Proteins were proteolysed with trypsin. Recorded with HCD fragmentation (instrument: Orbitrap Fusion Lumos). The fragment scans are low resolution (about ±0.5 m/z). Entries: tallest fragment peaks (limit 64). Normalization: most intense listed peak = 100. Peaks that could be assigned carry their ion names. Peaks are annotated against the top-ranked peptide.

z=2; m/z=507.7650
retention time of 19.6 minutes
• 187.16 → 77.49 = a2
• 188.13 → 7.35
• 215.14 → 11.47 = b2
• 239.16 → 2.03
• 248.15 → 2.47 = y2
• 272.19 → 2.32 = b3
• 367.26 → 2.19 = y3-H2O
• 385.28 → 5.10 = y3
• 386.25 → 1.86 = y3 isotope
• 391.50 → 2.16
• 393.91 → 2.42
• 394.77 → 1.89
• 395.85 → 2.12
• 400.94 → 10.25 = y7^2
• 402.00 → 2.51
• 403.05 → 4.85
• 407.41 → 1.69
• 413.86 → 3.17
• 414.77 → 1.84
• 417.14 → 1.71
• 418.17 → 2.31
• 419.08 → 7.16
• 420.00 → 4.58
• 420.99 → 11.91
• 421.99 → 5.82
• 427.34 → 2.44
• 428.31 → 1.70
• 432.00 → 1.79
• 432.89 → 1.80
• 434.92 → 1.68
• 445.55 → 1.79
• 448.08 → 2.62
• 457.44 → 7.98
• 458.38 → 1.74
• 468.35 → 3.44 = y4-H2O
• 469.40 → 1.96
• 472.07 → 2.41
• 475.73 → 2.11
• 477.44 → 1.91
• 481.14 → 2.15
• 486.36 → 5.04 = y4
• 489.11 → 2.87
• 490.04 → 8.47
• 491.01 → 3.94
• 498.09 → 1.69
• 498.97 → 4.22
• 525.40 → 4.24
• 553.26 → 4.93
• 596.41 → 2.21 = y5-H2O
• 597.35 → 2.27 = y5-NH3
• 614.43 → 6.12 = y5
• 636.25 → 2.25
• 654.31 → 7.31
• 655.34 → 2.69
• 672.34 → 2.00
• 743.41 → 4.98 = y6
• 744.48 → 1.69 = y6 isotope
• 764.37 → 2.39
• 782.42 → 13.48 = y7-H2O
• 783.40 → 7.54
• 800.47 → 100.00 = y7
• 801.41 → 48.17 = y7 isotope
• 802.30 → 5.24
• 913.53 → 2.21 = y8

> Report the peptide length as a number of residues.
Residue count: 9.

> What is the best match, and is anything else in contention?
TIGEQTHTK [0.99]

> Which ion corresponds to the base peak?
The ion at m/z 800.47 is y7, corresponding to the last 7 residues (GEQTHTK), charge 1+.